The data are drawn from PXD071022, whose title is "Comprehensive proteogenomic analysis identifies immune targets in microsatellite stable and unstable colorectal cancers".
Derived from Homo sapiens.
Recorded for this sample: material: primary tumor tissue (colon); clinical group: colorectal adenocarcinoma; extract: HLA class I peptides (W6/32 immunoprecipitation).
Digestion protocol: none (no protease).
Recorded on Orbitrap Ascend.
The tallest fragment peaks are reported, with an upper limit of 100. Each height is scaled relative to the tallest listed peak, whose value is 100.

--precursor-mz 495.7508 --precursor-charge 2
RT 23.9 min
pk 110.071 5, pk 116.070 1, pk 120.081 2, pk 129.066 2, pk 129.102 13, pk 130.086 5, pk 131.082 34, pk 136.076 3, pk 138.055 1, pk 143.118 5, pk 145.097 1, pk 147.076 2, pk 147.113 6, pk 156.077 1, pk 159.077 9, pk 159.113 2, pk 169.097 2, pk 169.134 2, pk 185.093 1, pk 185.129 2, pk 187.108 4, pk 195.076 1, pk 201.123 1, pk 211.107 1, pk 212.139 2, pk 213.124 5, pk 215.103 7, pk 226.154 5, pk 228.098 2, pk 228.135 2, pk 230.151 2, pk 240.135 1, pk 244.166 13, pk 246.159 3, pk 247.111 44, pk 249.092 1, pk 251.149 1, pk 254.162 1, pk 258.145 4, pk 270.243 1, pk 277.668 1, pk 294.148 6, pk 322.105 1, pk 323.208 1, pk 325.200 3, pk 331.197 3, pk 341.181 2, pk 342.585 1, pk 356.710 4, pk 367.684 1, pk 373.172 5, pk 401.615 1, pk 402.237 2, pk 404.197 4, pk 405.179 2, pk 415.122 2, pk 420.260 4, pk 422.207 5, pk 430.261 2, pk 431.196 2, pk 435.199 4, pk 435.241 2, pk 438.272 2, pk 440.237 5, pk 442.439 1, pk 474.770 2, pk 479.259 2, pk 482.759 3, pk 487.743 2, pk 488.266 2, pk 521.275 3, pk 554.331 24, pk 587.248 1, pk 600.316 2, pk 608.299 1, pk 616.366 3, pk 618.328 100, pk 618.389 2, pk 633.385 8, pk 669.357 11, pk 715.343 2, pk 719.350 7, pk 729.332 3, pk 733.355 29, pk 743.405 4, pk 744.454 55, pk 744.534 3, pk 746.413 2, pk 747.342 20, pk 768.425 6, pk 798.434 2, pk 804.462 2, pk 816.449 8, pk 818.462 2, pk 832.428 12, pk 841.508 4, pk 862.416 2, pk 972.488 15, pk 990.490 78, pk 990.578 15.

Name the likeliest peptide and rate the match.
SAVDPVQM[Oxidation]K, 0.99

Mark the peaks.
129.102,y1-H2O
130.086,y1-NH3
131.082,a2
147.113,y1
159.077,b2
230.151,a3
240.135,b3-H2O
258.145,b3
294.148,y2
373.172,b4
404.197,y3-H2O
405.179,y3-NH3
422.207,y3
521.275,y4
554.331,y5-CH4SO
618.328,y5
669.357,y6-CH4SO
715.343,y6-H2O
733.355,y6
768.425,y7-CH4SO
832.428,y7
990.490,precursor

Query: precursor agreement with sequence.
Taking 495.7499 as the calculated m/z, the error equals +1.9 ppm.

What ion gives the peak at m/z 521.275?
m/z 521.275, ion y4, the last 4 residues (VQMK), charge 1+.

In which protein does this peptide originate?
ATP-dependent zinc metalloprotease YME1L1 (YME1L1, Q96TA2), residues 326 to 334.

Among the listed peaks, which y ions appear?
y1, y2, y3, y4, y5, y6 and y7.